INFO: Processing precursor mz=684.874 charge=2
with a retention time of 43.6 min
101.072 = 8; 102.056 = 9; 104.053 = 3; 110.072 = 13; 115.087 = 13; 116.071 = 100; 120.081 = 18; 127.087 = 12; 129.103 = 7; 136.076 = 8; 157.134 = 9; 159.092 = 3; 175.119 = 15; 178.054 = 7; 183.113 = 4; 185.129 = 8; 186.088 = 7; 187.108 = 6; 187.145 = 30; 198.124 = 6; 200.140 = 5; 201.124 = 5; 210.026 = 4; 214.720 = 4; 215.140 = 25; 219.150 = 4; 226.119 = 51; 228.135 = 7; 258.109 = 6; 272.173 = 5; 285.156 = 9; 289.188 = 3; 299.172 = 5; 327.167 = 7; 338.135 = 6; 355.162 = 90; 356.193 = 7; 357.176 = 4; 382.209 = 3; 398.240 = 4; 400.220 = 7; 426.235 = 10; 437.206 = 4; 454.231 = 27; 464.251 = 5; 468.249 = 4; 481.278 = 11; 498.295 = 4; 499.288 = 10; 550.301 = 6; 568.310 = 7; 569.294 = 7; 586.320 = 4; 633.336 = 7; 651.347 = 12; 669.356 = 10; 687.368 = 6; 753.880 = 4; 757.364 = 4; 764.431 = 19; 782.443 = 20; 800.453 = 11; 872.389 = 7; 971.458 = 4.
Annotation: imm Q (101.072) | imm E (102.056) | y1 (116.071) | a2 (187.145) | b2 (215.140) | internal GQV (285.156) | internal IGQ (299.172) | internal PQE (355.162) | internal QEV (357.176) | b4-H2O (382.209) | internal IGQV (398.240) | b4 (400.220) | y4-H2O (454.231) | internal IPQE (468.249) | b5-H2O (481.278) | b5 (499.288) | b6-H2O (568.310) | y5 (569.294) | b6 (586.320) | b7-H2O (669.356) | b7 (687.368) | b8-H2O (782.443) | b8 (800.453)
Hits:
* TIGQVSTIPQEVP (prob. 99%)
Modifications: none
Molecular formula: C60H101N15O21
Cleavages seen: 7 of 12
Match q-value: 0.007
From protein: Uncharacterized protein (NITINOP_1581, A0A0S4KQ46)
Precursor neutral mass: 1367.733 Da
Stretches of unproven order: T1-I2, G3-Q4, P9-V12

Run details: The specimen is from Candidatus Nitrospira inopinata. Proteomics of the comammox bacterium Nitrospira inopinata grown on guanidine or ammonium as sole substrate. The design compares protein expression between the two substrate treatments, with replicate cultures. The protease here was trypsin. Mass spectrometer Q Exactive HF, fragmentation HCD.